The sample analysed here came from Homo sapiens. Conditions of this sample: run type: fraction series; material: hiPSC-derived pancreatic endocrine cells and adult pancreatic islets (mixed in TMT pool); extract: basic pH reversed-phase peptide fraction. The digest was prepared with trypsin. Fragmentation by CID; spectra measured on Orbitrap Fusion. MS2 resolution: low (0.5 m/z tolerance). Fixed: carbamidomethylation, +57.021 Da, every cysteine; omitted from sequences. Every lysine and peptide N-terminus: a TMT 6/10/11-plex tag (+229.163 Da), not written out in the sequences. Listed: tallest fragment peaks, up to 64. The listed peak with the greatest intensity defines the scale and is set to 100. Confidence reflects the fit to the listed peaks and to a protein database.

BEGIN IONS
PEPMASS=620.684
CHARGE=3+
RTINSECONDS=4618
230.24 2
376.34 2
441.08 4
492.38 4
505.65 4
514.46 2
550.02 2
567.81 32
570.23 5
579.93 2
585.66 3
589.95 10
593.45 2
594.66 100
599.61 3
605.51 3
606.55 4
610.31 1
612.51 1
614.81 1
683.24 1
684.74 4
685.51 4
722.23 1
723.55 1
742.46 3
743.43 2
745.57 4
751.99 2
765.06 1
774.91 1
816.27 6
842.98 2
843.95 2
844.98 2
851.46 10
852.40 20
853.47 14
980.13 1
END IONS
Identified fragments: 376.34 -> y1 +K, 441.08 -> y3^2 +FK, 505.65 -> y4^2 +E, 570.23 -> y5^2 +E, 742.46 -> y8^2 +DTE, 492.38 -> b2 +FD, 593.45 -> b3 +T, 851.46 -> b5 +EE
What it could be:
1) FDTEEEFKK 90%
PTMs: only the fixed ones; Calculated mass: 1859.0285 Da; Protein match: Arginine--tRNA ligase, cytoplasmic (RARS1, P54136); Stretches of unproven order: F7-K8